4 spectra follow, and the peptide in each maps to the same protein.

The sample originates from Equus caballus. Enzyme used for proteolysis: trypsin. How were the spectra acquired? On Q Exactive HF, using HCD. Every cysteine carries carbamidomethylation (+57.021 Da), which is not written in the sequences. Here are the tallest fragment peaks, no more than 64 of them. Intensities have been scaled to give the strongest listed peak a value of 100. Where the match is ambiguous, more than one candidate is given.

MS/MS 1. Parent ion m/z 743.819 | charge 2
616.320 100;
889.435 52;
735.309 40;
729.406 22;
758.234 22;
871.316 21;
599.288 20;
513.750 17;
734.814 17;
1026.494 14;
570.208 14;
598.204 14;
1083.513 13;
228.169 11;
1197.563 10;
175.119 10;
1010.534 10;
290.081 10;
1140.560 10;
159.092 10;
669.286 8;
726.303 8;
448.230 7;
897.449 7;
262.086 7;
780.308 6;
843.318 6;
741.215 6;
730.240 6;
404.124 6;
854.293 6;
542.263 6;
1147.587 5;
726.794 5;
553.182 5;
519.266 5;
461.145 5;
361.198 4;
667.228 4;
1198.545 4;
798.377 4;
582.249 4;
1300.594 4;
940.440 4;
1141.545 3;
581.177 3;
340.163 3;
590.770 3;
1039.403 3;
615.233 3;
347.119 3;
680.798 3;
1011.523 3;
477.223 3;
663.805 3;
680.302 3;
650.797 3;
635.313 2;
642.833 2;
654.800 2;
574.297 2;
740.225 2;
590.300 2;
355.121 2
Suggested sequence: CENGHCIPASWR (99%)
Peak identities: imm(W) 159.09; y1+ 175.12; a2+ 262.09; b2+ 290.08; internal GHC 355.12; y2+ 361.20; b3+ 404.12; y3+ 448.23; b4+ 461.15; y8++ 513.75; y4+ 519.27; y9++ 542.26; a5+ 570.21; b5-NH3+ 581.18; y10-NH3++ 590.77; b5+ 598.20; y10++ 599.29; y5+ 616.32; y11-H2O++ 654.80; y11++ 663.81; y6+ 729.41; a6+ 730.24; precursor-H2O++ 734.81; precursor-NH3++ 735.31; b6-H2O+ 740.23; b6-NH3+ 741.22; b6+ 758.23; a7+ 843.32; b7-NH3+ 854.29; b7+ 871.32; y7+ 889.44; y8+ 1026.49; b9+ 1039.40; y9+ 1083.51; y10+ 1197.56
Probable second peptide in the scan: TTHHLVYPESFR (2+), giving b3+ 340.16; b4+ 477.22; b5+ 590.30; y5+ 635.31; y6+ 798.38; y7+ 897.45; y8+ 1010.53; y9+ 1147.59

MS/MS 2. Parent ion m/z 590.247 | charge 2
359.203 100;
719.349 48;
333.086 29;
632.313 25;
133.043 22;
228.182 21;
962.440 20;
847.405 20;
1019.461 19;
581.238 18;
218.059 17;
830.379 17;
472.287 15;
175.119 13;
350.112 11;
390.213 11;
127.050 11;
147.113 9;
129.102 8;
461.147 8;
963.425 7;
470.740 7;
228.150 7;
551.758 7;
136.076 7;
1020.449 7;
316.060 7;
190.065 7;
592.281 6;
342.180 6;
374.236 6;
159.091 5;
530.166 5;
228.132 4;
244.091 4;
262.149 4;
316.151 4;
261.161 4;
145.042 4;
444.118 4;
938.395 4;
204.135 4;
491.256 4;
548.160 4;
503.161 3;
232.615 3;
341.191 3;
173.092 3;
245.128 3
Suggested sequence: CGDQSCIPSR (99%)
Peak identities: a1+ 133.04; y1+ 175.12; a2+ 190.07; b2+ 218.06; internal DQ 244.09; y2-NH3+ 245.13; y2+ 262.15; b3+ 333.09; y3-H2O+ 341.19; y3-NH3+ 342.18; y3+ 359.20; b4-NH3+ 444.12; b4+ 461.15; y4+ 472.29; b5-H2O+ 530.17; precursor-H2O++ 581.24; y5+ 632.31; y6+ 719.35; y7-NH3+ 830.38; y7+ 847.41; y8+ 962.44; y9+ 1019.46

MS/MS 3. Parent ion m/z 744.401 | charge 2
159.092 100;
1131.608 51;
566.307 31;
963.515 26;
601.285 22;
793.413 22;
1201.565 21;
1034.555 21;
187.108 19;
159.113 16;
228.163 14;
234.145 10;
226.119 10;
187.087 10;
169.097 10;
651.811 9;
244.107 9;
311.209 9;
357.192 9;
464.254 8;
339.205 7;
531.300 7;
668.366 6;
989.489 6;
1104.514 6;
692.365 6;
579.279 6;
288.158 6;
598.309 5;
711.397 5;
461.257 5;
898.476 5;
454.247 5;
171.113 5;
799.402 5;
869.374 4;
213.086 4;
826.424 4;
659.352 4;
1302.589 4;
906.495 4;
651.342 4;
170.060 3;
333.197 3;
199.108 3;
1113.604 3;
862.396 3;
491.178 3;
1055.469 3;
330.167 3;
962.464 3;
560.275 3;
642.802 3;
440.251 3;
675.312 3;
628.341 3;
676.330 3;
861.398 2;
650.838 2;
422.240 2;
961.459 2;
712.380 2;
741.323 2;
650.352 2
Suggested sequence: LGWPAGITLDMVSK (99%)
Peak identities: imm(W) 159.09; internal VS-CO 159.11; internal PA 169.10; b2+ 171.11; internal VS 187.11; internal PAG 226.12; y2+ 234.15; internal GW 244.11; internal TLD 330.17; internal PAGI 339.21; b3+ 357.19; internal PAGIT 440.25; b4+ 454.25; y4+ 464.25; y11++ 566.31; y5+ 579.28; y12-NH3++ 650.84; y12-NH3++ M+1 651.34; y12++ 659.35; y6+ 692.37; y7+ 793.41; y8+ 906.50; y9+ 963.52; y10+ 1034.56; y11-H2O+ 1113.60; y11+ 1131.61

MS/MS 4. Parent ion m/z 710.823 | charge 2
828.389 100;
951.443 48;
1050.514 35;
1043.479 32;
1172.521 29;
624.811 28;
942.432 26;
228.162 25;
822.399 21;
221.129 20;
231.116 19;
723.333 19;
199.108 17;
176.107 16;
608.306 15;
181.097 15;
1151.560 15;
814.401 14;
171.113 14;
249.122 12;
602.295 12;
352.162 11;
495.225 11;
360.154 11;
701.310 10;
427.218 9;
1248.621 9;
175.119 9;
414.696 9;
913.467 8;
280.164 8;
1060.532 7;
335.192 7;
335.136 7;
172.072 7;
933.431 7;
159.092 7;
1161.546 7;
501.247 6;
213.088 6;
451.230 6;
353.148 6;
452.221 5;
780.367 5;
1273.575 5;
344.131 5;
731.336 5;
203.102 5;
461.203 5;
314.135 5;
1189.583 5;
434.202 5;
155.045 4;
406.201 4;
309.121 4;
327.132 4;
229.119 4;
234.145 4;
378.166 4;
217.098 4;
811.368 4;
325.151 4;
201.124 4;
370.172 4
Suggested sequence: FTETNPETYYR (99%)
Peak identities: y1+ 175.12; a2+ 221.13; b2-H2O+ 231.12; b2+ 249.12; b3-H2O+ 360.15; b3+ 378.17; y6++ 414.70; b4-H2O+ 461.20; y3+ 501.25; y4+ 602.30; y5+ 731.34; y6-NH3+ 811.37; y6+ 828.39; y7+ 942.43; y8+ 1043.48; y9+ 1172.52; y10+ 1273.58
Probable second peptide in the scan: GNPTVEVDLCTSK (2+), giving b2+ 172.07; y2+ 234.15; y3+ 335.19; b4+ 370.17; y4+ 495.23; y5+ 608.31; y6+ 723.33; y7+ 822.40; y8+ 951.44; y9+ 1050.51; y10+ 1151.56; y11+ 1248.62

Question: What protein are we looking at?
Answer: Low-density lipoprotein receptor-related protein 2 (LRP2, F6ZGI6).